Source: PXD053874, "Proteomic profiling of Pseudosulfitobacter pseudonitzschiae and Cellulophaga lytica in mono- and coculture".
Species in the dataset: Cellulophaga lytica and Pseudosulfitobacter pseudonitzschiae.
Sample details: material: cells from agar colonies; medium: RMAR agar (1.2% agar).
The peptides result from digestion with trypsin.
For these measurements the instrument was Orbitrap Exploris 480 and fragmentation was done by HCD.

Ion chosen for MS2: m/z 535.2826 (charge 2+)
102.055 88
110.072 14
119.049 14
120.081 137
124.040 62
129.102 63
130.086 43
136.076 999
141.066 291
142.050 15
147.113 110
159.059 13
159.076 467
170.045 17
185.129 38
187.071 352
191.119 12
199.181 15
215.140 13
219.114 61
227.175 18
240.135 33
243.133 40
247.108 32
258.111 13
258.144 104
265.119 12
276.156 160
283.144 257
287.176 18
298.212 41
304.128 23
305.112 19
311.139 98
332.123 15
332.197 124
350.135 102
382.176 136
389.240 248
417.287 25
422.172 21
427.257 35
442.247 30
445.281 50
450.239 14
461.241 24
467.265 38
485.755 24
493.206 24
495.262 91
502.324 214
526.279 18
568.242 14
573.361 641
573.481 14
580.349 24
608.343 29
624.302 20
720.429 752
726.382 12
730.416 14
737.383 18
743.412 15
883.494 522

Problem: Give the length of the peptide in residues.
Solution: Peptide length = 9 residues.

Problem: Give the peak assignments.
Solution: 147.113 = y1 | 276.156 = y2 | 389.240 = y3 | 502.324 = y4 | 573.361 = y5 | 720.429 = y6 | 883.494 = y7 | 442.247 = y7^2+ | 187.071 = b2 | 350.135 = b3 | 568.242 = b5 | 129.102 = y1-H2O | 130.086 = y1-NH3 | 258.144 = y2-H2O | 332.123 = b3-H2O | 159.076 = a2 | 526.279 = prec-H2O^2+ | 185.129 = int. AL | 191.119 = int. FA-CO | 199.181 = int. LL-CO | 215.140 = int. LE-CO | 219.114 = int. FA | 227.175 = int. LL | 243.133 = int. LE | 283.144 = int. YF-CO | 298.212 = int. ALL | 311.139 = int. YF | 332.197 = int. FAL | 382.176 = int. YFA | 427.257 = int. ALLE | 445.281 = int. FALL | 495.262 = int. YFAL | 102.055 = imm(E) | 120.081 = imm(F) | 136.076 = imm(Y)

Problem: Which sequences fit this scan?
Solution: GEYFALLEK (confidence 0.99)